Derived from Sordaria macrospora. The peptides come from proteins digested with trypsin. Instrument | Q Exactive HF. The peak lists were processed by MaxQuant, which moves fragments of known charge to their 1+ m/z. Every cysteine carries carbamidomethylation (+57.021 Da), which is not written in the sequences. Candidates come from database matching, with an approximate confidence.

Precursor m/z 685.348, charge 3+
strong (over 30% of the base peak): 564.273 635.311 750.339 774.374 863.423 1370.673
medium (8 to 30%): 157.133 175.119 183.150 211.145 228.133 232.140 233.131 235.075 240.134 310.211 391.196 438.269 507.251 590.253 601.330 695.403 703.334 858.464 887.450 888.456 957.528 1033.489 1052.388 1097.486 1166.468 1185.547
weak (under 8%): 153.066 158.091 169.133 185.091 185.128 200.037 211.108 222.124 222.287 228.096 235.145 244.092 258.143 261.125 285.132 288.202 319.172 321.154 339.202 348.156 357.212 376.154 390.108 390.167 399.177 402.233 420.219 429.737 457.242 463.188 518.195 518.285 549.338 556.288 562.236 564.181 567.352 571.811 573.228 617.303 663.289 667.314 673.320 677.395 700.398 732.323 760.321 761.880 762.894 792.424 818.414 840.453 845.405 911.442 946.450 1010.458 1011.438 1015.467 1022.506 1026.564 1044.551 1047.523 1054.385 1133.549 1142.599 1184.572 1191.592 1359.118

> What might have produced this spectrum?
1. EKPIVQYVSM(+15.99)IDAGSTGSR 0.99

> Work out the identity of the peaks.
{"158.091": "y1-NH3", "175.119": "y1", "183.150": "internal PI-CO", "211.145": "internal PI", "228.133": "internal VQ", "233.131": "internal M(+15.99)I-CO", "235.075": "internal SM(+15.99)", "240.134": "b2-H2O", "244.092": "internal DAG", "258.143": "b2", "261.125": "internal M(+15.99)I", "310.211": "internal PIV", "319.172": "y3", "339.202": "b6-H2O++", "348.156": "internal SM(+15.99)I", "376.154": "internal M(+15.99)ID", "391.196": "internal VQY", "420.219": "y4", "429.737": "b7++", "438.269": "internal PIVQ", "463.188": "internal SM(+15.99)ID", "507.251": "y5", "549.338": "b5-H2O", "564.273": "y6", "567.352": "b5", "601.330": "internal PIVQY", "617.303": "y7-H2O", "635.311": "y7", "677.395": "b6-H2O", "695.403": "b6", "700.398": "internal PIVQYV", "732.323": "y8-H2O", "750.339": "y8", "840.453": "b7-H2O", "845.405": "y9-H2O", "858.464": "b7", "863.423": "y9", "946.450": "y10-CH4SO", "957.528": "b8", "1010.458": "y10", "1026.564": "b9-H2O", "1033.489": "y11-CH4SO", "1097.486": "y11", "1191.592": "b10"}

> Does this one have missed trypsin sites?
It has none.

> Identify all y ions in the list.
y1, y3, y4, y5, y6, y7, y8, y9, y10 and y11.

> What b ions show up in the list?
b2, b5, b6, b7, b8 and b10.

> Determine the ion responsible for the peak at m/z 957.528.
The signal at m/z 957.528 corresponds to b8, namely the first 8 residues (EKPIVQYV), charge 1+.